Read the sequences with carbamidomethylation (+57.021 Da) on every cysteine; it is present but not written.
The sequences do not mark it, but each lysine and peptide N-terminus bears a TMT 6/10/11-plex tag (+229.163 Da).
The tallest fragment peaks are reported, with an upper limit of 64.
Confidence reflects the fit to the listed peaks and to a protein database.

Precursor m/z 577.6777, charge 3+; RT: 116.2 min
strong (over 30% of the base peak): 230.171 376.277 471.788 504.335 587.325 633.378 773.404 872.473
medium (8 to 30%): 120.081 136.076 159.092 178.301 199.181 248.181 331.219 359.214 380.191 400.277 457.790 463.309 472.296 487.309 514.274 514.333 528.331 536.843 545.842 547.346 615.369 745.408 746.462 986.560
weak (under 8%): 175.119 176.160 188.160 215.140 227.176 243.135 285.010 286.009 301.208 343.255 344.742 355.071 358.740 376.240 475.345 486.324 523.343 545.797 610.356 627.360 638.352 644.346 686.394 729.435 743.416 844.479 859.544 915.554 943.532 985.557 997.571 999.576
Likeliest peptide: EIDWVLLEQK [secure, 99%]
Calculated mass: 1730.0020 Da; Precursor error: +5.3 ppm; Share of listed intensity explained: 64%; Cleavages seen: 9 of 9; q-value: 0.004; Species: Mus musculus; Order not fixed by the main ion series: none
Matched peaks:
Imm-W 159.092
int(LL-CO) 199.181
int(LE-CO) 215.140
int(LL) 227.176
intact tag 230.171
int(LE) 243.135
a1 331.219
b1 359.214
y1 376.277
b2 472.296
y2-H2O 486.324
y2-NH3 487.309
y2 504.335
b3 587.325
y3-H2O 615.369
y3 633.378
y4-NH3 729.435
a4 745.408
y4 746.462
b4 773.404
a5 844.479
y5 859.544
b5 872.473
b6 985.557

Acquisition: Sample origin: Mus musculus. Experimental condition: material: spinal cord, Triton X-100 insoluble fraction; extract: 0.5% Triton X-100 insoluble fraction. Protease: trypsin. Spectrometer: Orbitrap Fusion Lumos.